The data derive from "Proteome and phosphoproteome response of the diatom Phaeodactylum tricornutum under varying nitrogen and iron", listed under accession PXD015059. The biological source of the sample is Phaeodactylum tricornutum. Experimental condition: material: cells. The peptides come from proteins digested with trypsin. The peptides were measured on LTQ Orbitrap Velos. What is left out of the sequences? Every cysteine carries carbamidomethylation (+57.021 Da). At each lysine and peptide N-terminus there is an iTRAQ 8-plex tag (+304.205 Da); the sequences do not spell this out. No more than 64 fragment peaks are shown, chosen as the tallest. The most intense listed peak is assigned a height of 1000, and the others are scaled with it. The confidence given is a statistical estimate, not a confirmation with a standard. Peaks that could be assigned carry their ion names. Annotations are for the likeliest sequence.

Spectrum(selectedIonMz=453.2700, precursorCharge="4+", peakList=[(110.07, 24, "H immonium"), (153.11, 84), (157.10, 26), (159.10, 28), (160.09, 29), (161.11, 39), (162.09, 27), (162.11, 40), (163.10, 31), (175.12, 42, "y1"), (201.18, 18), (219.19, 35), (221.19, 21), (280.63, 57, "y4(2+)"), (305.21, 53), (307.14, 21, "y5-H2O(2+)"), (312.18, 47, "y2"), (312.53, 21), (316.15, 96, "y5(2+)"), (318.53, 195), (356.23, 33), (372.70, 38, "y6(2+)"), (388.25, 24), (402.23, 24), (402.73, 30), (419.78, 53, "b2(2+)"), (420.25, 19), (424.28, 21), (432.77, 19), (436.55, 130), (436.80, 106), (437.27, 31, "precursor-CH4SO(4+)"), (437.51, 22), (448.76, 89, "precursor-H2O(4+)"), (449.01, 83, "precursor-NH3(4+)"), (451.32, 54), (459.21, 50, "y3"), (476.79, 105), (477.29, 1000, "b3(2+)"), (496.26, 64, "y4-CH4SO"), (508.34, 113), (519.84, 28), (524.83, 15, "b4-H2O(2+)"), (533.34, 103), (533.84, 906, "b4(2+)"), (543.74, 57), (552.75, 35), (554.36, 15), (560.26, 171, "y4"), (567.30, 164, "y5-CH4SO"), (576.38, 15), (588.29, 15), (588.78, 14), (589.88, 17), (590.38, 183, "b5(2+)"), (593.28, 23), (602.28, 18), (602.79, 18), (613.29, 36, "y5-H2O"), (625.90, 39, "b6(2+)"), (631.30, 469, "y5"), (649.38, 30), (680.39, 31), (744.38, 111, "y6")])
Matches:
#1 TKDLIATM(+15.99)HR - near certain
Formula: C64[13C]14H136N22[15N]2O22S
Calculated mass: 1809.0392 Da
Mass error: +6.4 ppm
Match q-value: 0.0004
Taxon: Phaeodactylum tricornutum